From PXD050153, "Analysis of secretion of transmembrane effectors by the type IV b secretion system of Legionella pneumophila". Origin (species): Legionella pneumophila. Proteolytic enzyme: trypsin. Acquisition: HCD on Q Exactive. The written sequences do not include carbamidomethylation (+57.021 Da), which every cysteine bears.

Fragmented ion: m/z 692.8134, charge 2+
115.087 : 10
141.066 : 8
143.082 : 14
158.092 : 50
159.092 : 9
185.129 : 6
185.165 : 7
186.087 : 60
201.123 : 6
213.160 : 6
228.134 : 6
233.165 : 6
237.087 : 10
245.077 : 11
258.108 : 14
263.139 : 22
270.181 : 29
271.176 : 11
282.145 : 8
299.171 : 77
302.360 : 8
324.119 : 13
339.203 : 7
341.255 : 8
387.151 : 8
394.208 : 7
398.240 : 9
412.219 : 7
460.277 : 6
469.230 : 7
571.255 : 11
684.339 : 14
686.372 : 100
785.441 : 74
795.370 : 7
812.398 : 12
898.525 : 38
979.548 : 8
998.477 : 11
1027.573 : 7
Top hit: AADEWQLNM[Oxidation]YK, 90%
PTMs: oxidation on M9; Theoretical neutral mass: 1383.6129 Da; Precursor error: -0.5 ppm; Bond coverage: 6 of 10; Order taken from the database: N8-K11
Peak assignments:
y4+	571.255
y5+ +L	684.339
y6+ +Q	812.398
y7+ +W	998.477
b2+ +AA	143.082
b3+ +D	258.108
b4+ +E	387.151
y6-NH3+	795.370
a2+	115.087
immonium W	159.092